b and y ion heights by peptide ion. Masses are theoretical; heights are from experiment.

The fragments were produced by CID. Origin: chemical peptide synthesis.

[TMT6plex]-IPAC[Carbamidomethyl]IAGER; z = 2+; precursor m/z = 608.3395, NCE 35
> 175.119(10) = y1
> 343.254(260) = b1
> 432.220(10) = y4
> 511.344(10) = b3
> 545.304(10) = y5
> 671.375(40) = b4
> 705.335(20) = y6
> 776.372(20) = y7
> 784.459(30) = b5
> 855.496(60) = b6
> 873.425(1000) = y8
> 912.517(20) = b7
> 1041.560(60) = b8

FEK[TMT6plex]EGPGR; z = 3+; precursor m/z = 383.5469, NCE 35
> 175.119(30) = y1
> 232.140(20) = y2
> 277.118(360) = b2
> 317.692(450) = b3^2+
> 329.193(200) = y3
> 410.724(130) = b5^2+
> 436.761(1000) = y6^2+
> 459.250(10) = b6^2+
> 501.283(130) = y7^2+
> 515.257(150) = y5
> 634.376(20) = b3

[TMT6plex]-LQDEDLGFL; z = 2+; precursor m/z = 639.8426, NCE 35
> 279.170(107) = y2
> 336.192(54) = y3
> 449.276(36) = y4
> 564.303(18) = y5
> 715.382(18) = b4
> 830.409(71) = b5
> 943.493(250) = b6
> 1000.515(1000) = b7
> 1147.583(36) = b8

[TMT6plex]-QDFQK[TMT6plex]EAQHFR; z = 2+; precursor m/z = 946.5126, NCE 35
> 322.187(40) = y2
> 329.675(20) = y5^2+
> 358.229(80) = b1
> 459.246(80) = y3
> 473.256(380) = b2
> 572.825(10) = y7^2+
> 587.305(60) = y4
> 620.324(70) = b3
> 636.854(20) = y8^2+
> 658.342(320) = y5
> 710.388(1000) = y9^2+
> 717.393(50) = b8^2+
> 748.383(90) = b4
> 767.902(170) = y10^2+
> 785.923(260) = b9^2+
> 787.385(100) = y6
> 859.457(130) = b10^2+
> 1105.641(60) = b5
> 1144.642(80) = y7
> 1234.683(270) = b6
> 1272.701(60) = y8
> 1305.720(50) = b7
> 1419.769(390) = y9
> 1433.779(120) = b8
> 1534.796(140) = y10
> 1570.838(40) = b9
> 1717.906(120) = b10

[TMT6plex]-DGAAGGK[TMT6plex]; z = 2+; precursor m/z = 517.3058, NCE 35
> 345.197(800) = b1
> 376.276(210) = y1
> 402.219(300) = b2
> 433.297(160) = y2
> 473.256(720) = b3
> 490.319(690) = y3
> 544.293(310) = b4
> 561.356(640) = y4
> 601.314(180) = b5
> 632.393(180) = y5
> 658.336(110) = b6
> 689.414(1000) = y6

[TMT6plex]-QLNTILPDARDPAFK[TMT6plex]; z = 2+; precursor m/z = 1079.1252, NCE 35
> 358.229(41) = b1
> 376.276(357) = y1
> 471.313(51) = b2
> 517.303(10) = y7^2+
> 523.344(51) = y2
> 585.356(41) = b3
> 594.381(10) = y3
> 676.398(20) = b10^2+
> 686.403(92) = b4
> 691.434(663) = y4
> 733.912(133) = b11^2+
> 736.427(20) = y11^2+
> 782.438(61) = b12^2+
> 786.951(51) = y12^2+
> 799.488(235) = b5
> 806.461(31) = y5
> 843.972(82) = y13^2+
> 891.491(20) = b14^2+
> 900.514(41) = y14^2+
> 912.572(306) = b6
> 962.562(61) = y6
> 1009.624(10) = b7
> 1033.599(1000) = y7
> 1124.651(500) = b8
> 1148.626(20) = y8
> 1195.688(20) = b9
> 1245.679(163) = y9
> 1351.790(10) = b10
> 1358.763(102) = y10
> 1466.816(561) = b11
> 1471.847(20) = y11
> 1572.895(10) = y12
> 1686.938(51) = y13
> 1781.975(143) = b14
> 1800.022(41) = y14

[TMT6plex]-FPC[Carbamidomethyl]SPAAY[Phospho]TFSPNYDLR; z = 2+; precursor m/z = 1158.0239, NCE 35
> 377.239(550) = b1
> 403.230(40) = y3
> 474.291(110) = b2
> 506.248(30) = y8^2+
> 556.772(30) = y9^2+
> 566.293(60) = y4
> 634.322(260) = b3
> 678.287(40) = y10^2+
> 680.336(50) = y5
> 713.806(160) = y11^2+
> 721.354(420) = b4
> 749.324(30) = y12^2+
> 777.389(1000) = y6
> 797.851(110) = y13^2+
> 818.407(190) = b5
> 841.367(80) = y14^2+
> 864.421(510) = y7
> 889.444(250) = b6
> 921.382(90) = y15^2+
> 960.481(340) = b7
> 969.908(320) = y16^2+
> 1011.489(310) = y8
> 1112.537(700) = y9
> 1203.511(190) = b8
> 1304.558(110) = b9
> 1355.567(160) = y10
> 1426.604(250) = y11
> 1451.627(190) = b10
> 1497.641(250) = y12
> 1538.659(140) = b11
> 1594.694(530) = y13
> 1635.712(60) = b12
> 1681.726(210) = y14
> 1749.755(50) = b13
> 1841.756(270) = y15
> 1912.818(60) = b14
> 1938.809(850) = y16

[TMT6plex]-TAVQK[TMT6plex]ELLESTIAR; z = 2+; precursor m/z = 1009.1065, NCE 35
> 331.218(70) = b1
> 359.240(47) = y3
> 402.255(140) = b2
> 460.288(47) = y4
> 501.323(163) = b3
> 516.290(23) = y9^2+
> 547.320(442) = y5
> 614.887(116) = b7^2+
> 629.382(140) = b4
> 671.429(209) = b8^2+
> 676.362(163) = y6
> 694.919(116) = y10^2+
> 735.950(349) = b9^2+
> 758.948(163) = y11^2+
> 779.466(116) = b10^2+
> 789.446(209) = y7
> 808.483(186) = y12^2+
> 829.990(209) = b11^2+
> 844.001(442) = y13^2+
> 886.532(163) = b12^2+
> 902.531(395) = y8
> 922.051(349) = b13^2+
> 986.640(1000) = b5
> 1031.573(186) = y9
> 1115.682(372) = b6
> 1228.767(186) = b7
> 1341.851(163) = b8
> 1388.831(186) = y10
> 1470.893(395) = b9
> 1516.890(116) = y11
> 1557.925(70) = b10
> 1615.958(116) = y12
> 1658.973(70) = b11
> 1686.995(186) = y13
> 1772.057(23) = b12
> 1843.094(256) = b13

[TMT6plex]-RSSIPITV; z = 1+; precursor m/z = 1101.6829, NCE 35
> 386.271(231) = b1
> 429.271(77) = y4
> 473.303(77) = b2
> 542.355(123) = y5
> 560.335(231) = b3
> 629.387(15) = y6
> 673.419(415) = b4
> 770.472(62) = b5
> 883.556(277) = b6
> 984.604(1000) = b7

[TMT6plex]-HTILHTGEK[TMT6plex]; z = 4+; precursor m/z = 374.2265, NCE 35
> 184.118(141) = b1^2+
> 188.642(61) = y1^2+
> 234.642(151) = b2^2+
> 253.163(61) = y2^2+
> 267.487(20) = y5^3+
> 277.839(131) = b5^3+
> 281.674(131) = y3^2+
> 291.184(182) = b3^2+
> 305.182(20) = y6^3+
> 311.522(303) = b6^3+
> 330.529(364) = b7^3+
> 332.197(808) = y4^2+
> 342.876(121) = y7^3+
> 347.726(121) = b4^2+
> 376.276(252) = y1
> 400.727(121) = y5^2+
> 416.256(636) = b5^2+
> 457.269(1000) = y6^2+
> 466.779(51) = b6^2+
> 468.277(91) = b2
> 495.290(51) = b7^2+
> 505.318(758) = y2
> 513.811(354) = y7^2+
> 559.811(20) = b8^2+
> 562.340(475) = y3
> 564.335(202) = y8^2+
> 581.361(51) = b3
> 663.387(91) = y4
> 694.445(151) = b4

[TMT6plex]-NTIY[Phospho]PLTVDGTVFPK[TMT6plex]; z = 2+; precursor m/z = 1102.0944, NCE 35
> 344.213(60) = b1
> 376.276(360) = y1
> 445.261(110) = b2
> 473.328(1000) = y2
> 546.319(30) = y8^2+
> 558.345(220) = b3
> 596.842(20) = y9^2+
> 620.397(490) = y3
> 653.384(40) = y10^2+
> 701.911(40) = y11^2+
> 719.465(110) = y4
> 801.375(390) = b4
> 820.513(70) = y5
> 823.426(50) = y12^2+
> 877.534(870) = y6
> 879.968(340) = y13^2+
> 898.427(50) = b5
> 930.492(50) = y14^2+
> 992.561(210) = y7
> 1011.511(120) = b6
> 1091.630(70) = y8
> 1112.559(20) = b7
> 1192.677(90) = y9
> 1211.627(60) = b8
> 1305.762(30) = y10
> 1326.654(350) = b9
> 1383.676(40) = b10
> 1402.814(240) = y11
> 1484.724(10) = b11
> 1583.792(30) = b12
> 1645.844(40) = y12
> 1730.860(70) = b13
> 1758.928(20) = y13
> 1859.976(30) = y14